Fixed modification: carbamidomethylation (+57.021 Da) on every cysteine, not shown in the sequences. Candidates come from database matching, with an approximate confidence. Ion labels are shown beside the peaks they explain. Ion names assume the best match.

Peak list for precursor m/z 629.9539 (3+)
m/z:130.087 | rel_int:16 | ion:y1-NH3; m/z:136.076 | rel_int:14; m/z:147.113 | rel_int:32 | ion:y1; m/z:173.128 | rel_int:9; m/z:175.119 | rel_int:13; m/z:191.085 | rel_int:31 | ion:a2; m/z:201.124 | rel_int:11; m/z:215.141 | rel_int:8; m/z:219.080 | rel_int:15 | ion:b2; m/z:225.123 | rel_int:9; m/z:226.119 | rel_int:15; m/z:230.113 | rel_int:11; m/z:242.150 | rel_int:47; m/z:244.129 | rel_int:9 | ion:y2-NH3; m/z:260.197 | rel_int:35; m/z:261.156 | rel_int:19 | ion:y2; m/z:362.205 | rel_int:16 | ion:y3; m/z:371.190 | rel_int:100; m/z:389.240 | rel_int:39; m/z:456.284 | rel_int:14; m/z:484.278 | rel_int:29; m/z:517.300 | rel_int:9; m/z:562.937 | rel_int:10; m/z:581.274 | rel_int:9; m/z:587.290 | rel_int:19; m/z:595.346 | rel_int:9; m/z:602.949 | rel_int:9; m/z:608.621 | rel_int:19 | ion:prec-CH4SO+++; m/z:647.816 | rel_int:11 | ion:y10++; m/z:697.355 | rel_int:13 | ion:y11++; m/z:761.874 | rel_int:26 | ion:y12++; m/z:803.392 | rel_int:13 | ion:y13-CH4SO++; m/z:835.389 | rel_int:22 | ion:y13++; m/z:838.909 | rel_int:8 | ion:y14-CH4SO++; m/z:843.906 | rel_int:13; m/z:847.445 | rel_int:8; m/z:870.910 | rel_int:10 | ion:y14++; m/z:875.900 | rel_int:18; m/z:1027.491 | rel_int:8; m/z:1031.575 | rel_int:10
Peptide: M[Oxidation]AM[Oxidation]EVEREEEFLTNK
Certainty: 99%
Modifications: oxidation on M1 and oxidation on M3 | Precursor error: +0.5 ppm | Cleavages seen: 8 of 14 | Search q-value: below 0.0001 | From protein: Coiled-coil domain 6-like protein (Esi_0143_0045, D7FKD2) | Protein positions: 179-193 | Taxon: Ectocarpus siliculosus

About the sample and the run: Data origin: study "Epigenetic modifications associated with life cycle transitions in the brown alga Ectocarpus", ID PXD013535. The material is from Ectocarpus siliculosus. Conditions of this sample: strain: Ec32; material: histones from isolated nuclei; extract: acid-extracted histones, SDS-PAGE gel band, protease digest. The sample was digested using trypsin. Tandem mass spectra were obtained on Q Exactive HF-X by means of HCD fragmentation.